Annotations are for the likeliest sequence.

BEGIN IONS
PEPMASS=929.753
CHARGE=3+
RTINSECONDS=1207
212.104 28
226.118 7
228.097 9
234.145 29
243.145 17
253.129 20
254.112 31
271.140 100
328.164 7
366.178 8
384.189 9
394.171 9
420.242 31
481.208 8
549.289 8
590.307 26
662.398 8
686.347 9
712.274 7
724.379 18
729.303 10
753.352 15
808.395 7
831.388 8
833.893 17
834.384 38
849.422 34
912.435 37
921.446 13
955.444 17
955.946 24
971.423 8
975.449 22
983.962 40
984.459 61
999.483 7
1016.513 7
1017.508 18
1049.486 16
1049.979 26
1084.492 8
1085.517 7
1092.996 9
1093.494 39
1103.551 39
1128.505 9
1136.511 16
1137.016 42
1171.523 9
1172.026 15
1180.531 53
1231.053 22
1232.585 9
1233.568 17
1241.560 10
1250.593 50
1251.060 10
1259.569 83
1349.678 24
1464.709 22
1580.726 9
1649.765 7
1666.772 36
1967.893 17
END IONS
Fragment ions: y2 (234.145); a3 (243.145); b3-H2O (253.129); b3-NH3 (254.112); b3 (271.140); b4 (328.164); y4 (420.242); y5 (549.289); y6 (686.347); y15^2 (833.893); y18^2 (955.444); y18^2 iso1 (955.946); y19-NH3^2 (975.449); y19^2 (983.962); y19^2 iso1 (984.459); y9-NH3 (999.483); y9 (1016.513); y20^2 (1049.486); y20^2 iso1 (1049.979); y21-NH3^2 (1084.492); y10-H2O (1085.517); y21^2 (1092.996); y10 (1103.551); y22^2 (1136.511); y22^2 iso1 (1137.016); y23-NH3^2 (1171.523); y23-NH3^2 iso1 (1172.026); y11-H2O (1232.585); y11-NH3 (1233.568); y12 (1349.678); y13 (1464.709); y15-NH3 (1649.765); y15 (1666.772)
Peptide: NGVGTSSSMGSGVSDDVFSSSRHESVSK - high
Mods: none; Molecular formula: C111H179N35O47S; Share of listed intensity explained: 55%; Cleavages seen: 16 of 27; Organism: Homo sapiens; Neutral mass: 2786.237 Da; Order taken from the database: N1-V3, T5-S6, S11-V13, S14-D15, V17-F18, S20-R22, S25-V26, S27-K28

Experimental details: The origin of the sample is Homo sapiens. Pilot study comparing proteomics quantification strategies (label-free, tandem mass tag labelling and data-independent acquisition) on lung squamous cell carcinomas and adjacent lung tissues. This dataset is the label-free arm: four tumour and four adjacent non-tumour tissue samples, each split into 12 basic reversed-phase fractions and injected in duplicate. Experimental condition: material: lung tissue; clinical group: lung squamous cell carcinoma tumor; method: label-free LC-MS/MS, Q Exactive, basic reversed-phase fractionation; fraction: bRPLC fraction 11. Digested with trypsin. For these spectra the fragmentation method was HCD.